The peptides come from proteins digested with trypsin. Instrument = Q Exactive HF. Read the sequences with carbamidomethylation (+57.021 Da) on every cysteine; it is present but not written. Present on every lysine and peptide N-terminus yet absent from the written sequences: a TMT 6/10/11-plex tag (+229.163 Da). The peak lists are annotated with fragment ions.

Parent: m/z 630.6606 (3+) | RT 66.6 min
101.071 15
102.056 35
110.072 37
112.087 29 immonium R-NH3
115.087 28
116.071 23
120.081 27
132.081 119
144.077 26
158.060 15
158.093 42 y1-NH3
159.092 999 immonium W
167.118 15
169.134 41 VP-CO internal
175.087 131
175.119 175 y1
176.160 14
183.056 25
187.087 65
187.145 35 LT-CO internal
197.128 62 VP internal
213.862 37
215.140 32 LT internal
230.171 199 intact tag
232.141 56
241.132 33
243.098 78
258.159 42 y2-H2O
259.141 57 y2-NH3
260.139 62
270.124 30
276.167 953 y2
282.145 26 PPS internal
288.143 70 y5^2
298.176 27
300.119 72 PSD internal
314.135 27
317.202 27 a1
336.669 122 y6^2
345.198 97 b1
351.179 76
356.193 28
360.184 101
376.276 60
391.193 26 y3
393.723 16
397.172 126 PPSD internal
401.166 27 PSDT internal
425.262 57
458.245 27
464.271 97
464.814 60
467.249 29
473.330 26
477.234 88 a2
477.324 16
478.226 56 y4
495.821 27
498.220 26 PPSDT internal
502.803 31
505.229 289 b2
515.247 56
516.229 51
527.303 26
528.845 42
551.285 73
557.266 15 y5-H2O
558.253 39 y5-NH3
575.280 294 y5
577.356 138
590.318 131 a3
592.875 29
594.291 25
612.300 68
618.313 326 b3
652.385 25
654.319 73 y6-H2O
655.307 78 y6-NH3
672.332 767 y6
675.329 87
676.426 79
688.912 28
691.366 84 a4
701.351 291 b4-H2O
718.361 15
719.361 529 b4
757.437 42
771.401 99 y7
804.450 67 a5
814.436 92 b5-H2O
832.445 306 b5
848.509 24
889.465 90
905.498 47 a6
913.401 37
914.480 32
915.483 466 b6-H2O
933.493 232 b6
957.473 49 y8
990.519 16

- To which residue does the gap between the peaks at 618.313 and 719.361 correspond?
  The gap equals 101.048 and corresponds to threonine (T), which has a residue mass of 101.048.

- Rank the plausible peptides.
  * DCLTLTWVPPSDTR: 99%

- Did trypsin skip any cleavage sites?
  No site was missed.